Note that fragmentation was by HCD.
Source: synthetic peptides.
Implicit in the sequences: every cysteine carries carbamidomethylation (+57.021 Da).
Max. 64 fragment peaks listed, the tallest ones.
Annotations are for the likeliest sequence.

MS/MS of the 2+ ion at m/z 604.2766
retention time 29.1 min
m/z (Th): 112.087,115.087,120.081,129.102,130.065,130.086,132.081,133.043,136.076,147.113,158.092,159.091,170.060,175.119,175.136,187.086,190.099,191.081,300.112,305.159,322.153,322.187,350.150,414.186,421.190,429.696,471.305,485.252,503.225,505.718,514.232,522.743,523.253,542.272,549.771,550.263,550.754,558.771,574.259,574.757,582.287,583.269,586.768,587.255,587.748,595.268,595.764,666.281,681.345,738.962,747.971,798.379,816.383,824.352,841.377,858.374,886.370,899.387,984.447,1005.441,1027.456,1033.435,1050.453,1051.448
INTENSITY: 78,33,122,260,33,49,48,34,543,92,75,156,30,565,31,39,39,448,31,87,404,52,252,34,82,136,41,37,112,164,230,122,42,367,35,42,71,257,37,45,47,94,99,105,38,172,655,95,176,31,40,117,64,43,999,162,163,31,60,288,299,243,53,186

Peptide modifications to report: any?
No reportable modification.

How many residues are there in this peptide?
8 residues in total.

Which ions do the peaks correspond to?
175.119 is y1; 322.187 is y2; 485.252 is y3; 542.272 is y4; 522.743 is y7++; 350.150 is b2; 666.281 is b4; 886.370 is b6; 1033.435 is b7; 158.092 is y1-NH3; 305.159 is y2-NH3; 681.345 is y5-NH3; 841.377 is y6-NH3; 421.190 is y6-NH3++; 1027.456 is y7-NH3; 514.232 is y7-NH3++; 322.153 is a2; 858.374 is a6; 1005.441 is a7; 595.268 is parent-H2O++; 595.764 is parent-NH3++; 112.087 is immonium R-NH3; 120.081 is immonium F; 133.043 is immonium C(cam); 136.076 is immonium Y; 159.091 is immonium W

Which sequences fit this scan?
YWCRGYFR
Probability: 99%

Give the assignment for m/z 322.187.
mz=322.187; ion=y2; description=the last 2 residues (FR), charge 1+